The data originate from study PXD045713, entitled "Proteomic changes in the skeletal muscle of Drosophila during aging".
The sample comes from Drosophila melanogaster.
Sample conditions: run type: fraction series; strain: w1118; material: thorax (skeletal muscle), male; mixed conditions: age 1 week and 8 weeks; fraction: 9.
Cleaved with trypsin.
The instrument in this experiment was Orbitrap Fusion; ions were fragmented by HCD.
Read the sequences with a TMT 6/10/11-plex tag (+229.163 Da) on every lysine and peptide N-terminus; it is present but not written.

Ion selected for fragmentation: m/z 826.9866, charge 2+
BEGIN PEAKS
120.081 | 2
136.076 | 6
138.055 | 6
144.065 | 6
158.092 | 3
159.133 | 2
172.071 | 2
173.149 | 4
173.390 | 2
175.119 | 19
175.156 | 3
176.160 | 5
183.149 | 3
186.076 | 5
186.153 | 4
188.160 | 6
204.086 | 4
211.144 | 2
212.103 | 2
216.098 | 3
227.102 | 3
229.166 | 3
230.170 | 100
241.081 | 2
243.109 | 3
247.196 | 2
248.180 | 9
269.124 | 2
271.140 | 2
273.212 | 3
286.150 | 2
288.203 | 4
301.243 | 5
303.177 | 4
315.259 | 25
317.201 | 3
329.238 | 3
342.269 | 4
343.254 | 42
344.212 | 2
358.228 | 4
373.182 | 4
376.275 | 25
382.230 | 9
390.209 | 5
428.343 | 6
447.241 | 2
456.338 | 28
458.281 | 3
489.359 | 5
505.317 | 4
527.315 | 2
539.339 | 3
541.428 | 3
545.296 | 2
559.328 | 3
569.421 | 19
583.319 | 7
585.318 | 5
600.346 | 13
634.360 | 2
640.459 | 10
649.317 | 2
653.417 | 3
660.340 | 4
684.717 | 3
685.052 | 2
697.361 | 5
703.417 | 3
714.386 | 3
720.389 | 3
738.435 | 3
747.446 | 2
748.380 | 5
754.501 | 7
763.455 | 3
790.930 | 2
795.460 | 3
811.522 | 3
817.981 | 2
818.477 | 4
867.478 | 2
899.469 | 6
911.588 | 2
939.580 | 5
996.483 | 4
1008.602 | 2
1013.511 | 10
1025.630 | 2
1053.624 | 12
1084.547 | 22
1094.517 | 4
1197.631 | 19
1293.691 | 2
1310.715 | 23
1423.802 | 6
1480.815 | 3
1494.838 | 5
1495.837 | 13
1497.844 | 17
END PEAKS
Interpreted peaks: [(175.119, "y1"), (303.177, "y2"), (390.209, "y3"), (600.346, "y5"), (714.386, "y6"), (899.469, "y8"), (1013.511, "y9"), (1084.547, "y10"), (1197.631, "y11"), (1310.715, "y12"), (343.254, "b1"), (456.338, "b2"), (569.421, "b3"), (640.459, "b4"), (754.501, "b5"), (811.522, "b6"), (939.580, "b7"), (1053.624, "b8"), (158.092, "y1-NH3"), (286.150, "y2-NH3"), (373.182, "y3-NH3"), (583.319, "y5-NH3"), (697.361, "y6-NH3"), (996.483, "y9-NH3"), (1293.691, "y12-NH3"), (315.259, "a1"), (428.343, "a2"), (541.428, "a3"), (911.588, "a7"), (1025.630, "a8"), (817.981, "p-H2O++"), (818.477, "p-NH3++"), (172.071, "int. NG"), (183.149, "int. PI-CO"), (211.144, "int. PI"), (212.103, "int. NP"), (216.098, "int. SQ"), (243.109, "int. QN"), (230.170, "tag ion")]
Putative IDs:
1) IIIANGQNPISQR - secure
Bond coverage: 11 of 12
Neutral mass: 1651.959 Da